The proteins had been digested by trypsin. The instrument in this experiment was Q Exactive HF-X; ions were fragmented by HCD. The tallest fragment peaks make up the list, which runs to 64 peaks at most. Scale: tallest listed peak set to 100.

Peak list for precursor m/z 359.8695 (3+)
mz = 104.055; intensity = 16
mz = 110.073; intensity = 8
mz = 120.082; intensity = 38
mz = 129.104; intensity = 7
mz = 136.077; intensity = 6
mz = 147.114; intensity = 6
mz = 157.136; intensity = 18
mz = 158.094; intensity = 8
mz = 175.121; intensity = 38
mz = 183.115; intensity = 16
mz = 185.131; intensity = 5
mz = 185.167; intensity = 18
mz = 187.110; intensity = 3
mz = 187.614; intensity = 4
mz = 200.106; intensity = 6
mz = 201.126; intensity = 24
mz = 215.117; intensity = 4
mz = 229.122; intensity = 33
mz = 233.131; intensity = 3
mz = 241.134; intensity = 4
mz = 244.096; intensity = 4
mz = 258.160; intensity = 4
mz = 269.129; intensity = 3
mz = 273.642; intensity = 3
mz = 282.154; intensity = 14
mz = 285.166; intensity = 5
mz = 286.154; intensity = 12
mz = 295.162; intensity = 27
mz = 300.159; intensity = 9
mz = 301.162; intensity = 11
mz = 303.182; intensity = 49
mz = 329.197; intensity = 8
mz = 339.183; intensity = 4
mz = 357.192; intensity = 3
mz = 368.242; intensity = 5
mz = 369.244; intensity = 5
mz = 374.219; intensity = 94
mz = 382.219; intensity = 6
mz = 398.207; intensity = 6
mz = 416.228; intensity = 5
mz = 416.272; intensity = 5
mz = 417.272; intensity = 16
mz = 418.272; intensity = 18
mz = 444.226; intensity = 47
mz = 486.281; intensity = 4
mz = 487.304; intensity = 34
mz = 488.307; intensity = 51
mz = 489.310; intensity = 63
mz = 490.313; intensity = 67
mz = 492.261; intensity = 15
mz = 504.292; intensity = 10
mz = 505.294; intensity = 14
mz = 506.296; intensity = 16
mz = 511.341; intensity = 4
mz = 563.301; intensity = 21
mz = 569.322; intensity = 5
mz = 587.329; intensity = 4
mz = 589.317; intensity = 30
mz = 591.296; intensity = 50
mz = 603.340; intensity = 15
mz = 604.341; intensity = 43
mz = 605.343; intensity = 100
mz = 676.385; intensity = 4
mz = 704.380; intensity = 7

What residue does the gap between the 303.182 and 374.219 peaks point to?
A difference of 71.037 is observed; it matches alanine (A), residue mass 71.037.

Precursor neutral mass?
Take the m/z, subtract 1.00728, multiply what remains by 3, and you get 1076.587 Da.

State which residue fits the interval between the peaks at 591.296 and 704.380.
They sit 113.084 apart, and that matches leucine or isoleucine (L/I) (residue mass 113.084).

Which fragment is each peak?
y3 374.22, b5 591.30, y2 303.18, b4 444.23, y1 175.12, imm(F) 120.08, y4 487.30, a5 563.30, y2-NH3 286.15, b3 2+ 158.09, b6 704.38, a4 416.23, b2-NH3 241.13, y3 2+ 187.61, a6 676.39, b2 258.16, y3-NH3 357.19

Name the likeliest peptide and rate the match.
TRGEFLAQR (firm)